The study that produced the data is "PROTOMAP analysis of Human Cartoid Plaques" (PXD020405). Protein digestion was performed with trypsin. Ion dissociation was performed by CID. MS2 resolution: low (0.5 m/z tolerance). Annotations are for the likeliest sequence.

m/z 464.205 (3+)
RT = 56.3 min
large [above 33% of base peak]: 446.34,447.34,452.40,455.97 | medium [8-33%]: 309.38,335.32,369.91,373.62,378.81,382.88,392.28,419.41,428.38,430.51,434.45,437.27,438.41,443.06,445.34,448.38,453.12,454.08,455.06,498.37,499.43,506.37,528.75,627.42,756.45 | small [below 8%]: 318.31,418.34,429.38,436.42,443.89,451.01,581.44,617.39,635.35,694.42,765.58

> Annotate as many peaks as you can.
y3+ +STK at 335.32, y4+ +Y at 498.37, y5+ +E at 627.42, y6+ +E at 756.45, y6++ at 378.81, b4+ at 419.41, b5+ +S at 506.37, b6+ +E at 635.35, b7++ +E at 382.88, b8++ +E at 447.34, b9++ +Y at 528.75, y6-H2O++ at 369.91, y7-H2O++ at 434.45, b6-H2O+ at 617.39, b6-H2O++ at 309.38, b8-H2O++ at 438.41, y4+ isotope at 499.43

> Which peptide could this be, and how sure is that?
SLM(+15.99)ASEEEYSTK [very strong, 99%]

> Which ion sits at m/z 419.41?
Ion: b4+. m/z: 419.41. Corresponds to the first 4 residues (SLMA), charge 1+.